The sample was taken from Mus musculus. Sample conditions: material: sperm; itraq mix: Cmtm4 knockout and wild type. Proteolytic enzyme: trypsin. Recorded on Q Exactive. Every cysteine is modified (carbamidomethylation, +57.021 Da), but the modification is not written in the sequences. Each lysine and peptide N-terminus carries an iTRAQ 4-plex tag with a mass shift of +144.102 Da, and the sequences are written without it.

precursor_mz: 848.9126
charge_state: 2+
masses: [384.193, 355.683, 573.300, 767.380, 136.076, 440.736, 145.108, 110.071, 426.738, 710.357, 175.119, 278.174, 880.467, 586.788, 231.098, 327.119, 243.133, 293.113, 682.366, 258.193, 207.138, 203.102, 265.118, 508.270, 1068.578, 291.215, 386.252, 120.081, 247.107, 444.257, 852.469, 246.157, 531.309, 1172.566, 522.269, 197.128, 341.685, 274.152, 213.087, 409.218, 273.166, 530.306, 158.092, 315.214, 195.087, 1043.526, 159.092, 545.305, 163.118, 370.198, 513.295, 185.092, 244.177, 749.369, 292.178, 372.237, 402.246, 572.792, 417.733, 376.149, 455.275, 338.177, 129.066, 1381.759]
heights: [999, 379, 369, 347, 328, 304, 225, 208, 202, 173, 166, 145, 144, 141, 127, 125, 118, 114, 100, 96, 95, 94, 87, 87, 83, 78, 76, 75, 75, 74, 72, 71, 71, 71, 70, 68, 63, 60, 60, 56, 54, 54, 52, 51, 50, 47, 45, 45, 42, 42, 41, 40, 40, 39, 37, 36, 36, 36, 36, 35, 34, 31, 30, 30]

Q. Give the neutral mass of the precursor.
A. 1695.811 Da, obtained as 2 × (m/z − 1.00728).

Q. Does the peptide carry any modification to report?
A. The answer is no.

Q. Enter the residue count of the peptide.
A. 13 residues.

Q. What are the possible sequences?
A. ELGEHGLYEYTEL, probability 99%

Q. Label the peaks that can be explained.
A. 384.193 -> b6(2+) | 573.300 -> b4 | 767.380 -> b6 | 136.076 -> immonium Y | 440.736 -> b7(2+) | 145.108 -> tag ion | 110.071 -> immonium H | 710.357 -> b5 | 880.467 -> b7 | 586.788 -> b9(2+) | 231.098 -> int TE | 243.133 -> y2-H2O | 293.113 -> int YE | 682.366 -> a5 | 203.102 -> int TE-CO | 265.118 -> int YT | 247.107 -> int YT-H2O | 444.257 -> b3 | 852.469 -> a7 | 246.157 -> a1 | 1172.566 -> b9 | 522.269 -> b8(2+) | 274.152 -> b1 | 213.087 -> int TE-H2O | 195.087 -> int HG | 1043.526 -> b8 | 545.305 -> a4 | 749.369 -> b6-H2O

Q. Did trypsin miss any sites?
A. There are none.

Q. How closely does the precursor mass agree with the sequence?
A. The calculated m/z equals 848.9130; accordingly, the error equals -0.4 ppm.

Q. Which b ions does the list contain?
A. b1, b3, b4, b5, b6, b7, b8 and b9.